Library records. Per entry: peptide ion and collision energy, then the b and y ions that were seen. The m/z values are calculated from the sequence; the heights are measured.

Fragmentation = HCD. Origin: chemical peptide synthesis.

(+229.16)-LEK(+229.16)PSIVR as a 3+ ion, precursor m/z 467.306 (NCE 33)
```text
Masse 175.12 Int. 82 = y1
Masse 274.19 Int. 1 = y2
Masse 343.25 Int. 9 = b1
Masse 387.27 Int. 1 = y3
Masse 415.28 Int. 36 = b3++
Masse 463.81 Int. 3 = b4++
Masse 464.81 Int. 26 = y6++
Masse 472.30 Int. 12 = b2
Masse 474.30 Int. 3 = y4
Masse 507.32 Int. 55 = b5++
Masse 529.33 Int. 19 = y7++
Masse 563.87 Int. 100 = b6++
Masse 571.36 Int. 15 = y5
Masse 613.40 Int. 73 = b7++
```

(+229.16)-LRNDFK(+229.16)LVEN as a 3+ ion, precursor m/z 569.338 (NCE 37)
```text
Masse 133.06 Int. 15 = y1
Masse 250.18 Int. 7 = b2++
Masse 262.10 Int. 5 = y2
Masse 307.20 Int. 10 = b3++
Masse 343.25 Int. 5 = b1
Masse 364.72 Int. 100 = b4++
Masse 438.25 Int. 3 = b5++
Masse 616.88 Int. 10 = b6++
Masse 673.42 Int. 17 = b7++
Masse 682.38 Int. 3 = y9++
Masse 722.96 Int. 8 = b8++
Masse 728.43 Int. 6 = b4
Masse 787.48 Int. 6 = b9++
Masse 875.49 Int. 4 = b5
Masse 978.58 Int. 13 = y6
```

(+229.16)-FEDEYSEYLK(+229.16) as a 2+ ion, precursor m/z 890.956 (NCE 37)
```text
Masse 376.28 Int. 100 = y1
Masse 377.24 Int. 28 = b1
Masse 489.36 Int. 35 = y2
Masse 506.28 Int. 44 = b2
Masse 621.31 Int. 90 = b3
Masse 652.42 Int. 30 = y3
Masse 750.35 Int. 52 = b4
Masse 781.47 Int. 9 = y4
Masse 868.50 Int. 19 = y5
Masse 913.41 Int. 25 = b5
Masse 1000.45 Int. 18 = b6
Masse 1031.56 Int. 13 = y6
Masse 1129.49 Int. 38 = b7
Masse 1160.60 Int. 11 = y7
Masse 1275.63 Int. 10 = y8
Masse 1292.55 Int. 21 = b8
Masse 1404.67 Int. 6 = y9
Masse 1405.64 Int. 12 = b9
```

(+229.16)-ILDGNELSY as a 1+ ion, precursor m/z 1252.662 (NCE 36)
```text
Masse 182.08 Int. 1 = y1
Masse 269.11 Int. 2 = y2
Masse 343.25 Int. 77 = b1
Masse 456.34 Int. 30 = b2
Masse 571.37 Int. 100 = b3
Masse 628.39 Int. 18 = b4
Masse 742.43 Int. 45 = b5
Masse 871.47 Int. 50 = b6
Masse 984.56 Int. 11 = b7
Masse 1071.59 Int. 4 = b8
```

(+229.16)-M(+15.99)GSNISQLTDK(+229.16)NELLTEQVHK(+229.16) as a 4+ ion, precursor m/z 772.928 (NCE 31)
```text
Masse 257.17 Int. 57 = y2++
Masse 306.71 Int. 14 = y3++
Masse 376.28 Int. 43 = y1
Masse 485.78 Int. 14 = y6++
Masse 513.33 Int. 100 = y2
Masse 599.69 Int. 14 = y11+++
Masse 612.40 Int. 29 = y3
Masse 740.46 Int. 43 = y4
Masse 748.39 Int. 14 = b5
Masse 752.10 Int. 29 = y15+++
Masse 825.45 Int. 14 = b11++
Masse 869.50 Int. 14 = y5
Masse 946.99 Int. 29 = b13++
Masse 970.55 Int. 14 = y6
Masse 1003.54 Int. 43 = b14++
Masse 1060.08 Int. 29 = b15++
Masse 1175.12 Int. 14 = b17++
Masse 1239.15 Int. 14 = b18++
Masse 1288.69 Int. 14 = b19++
```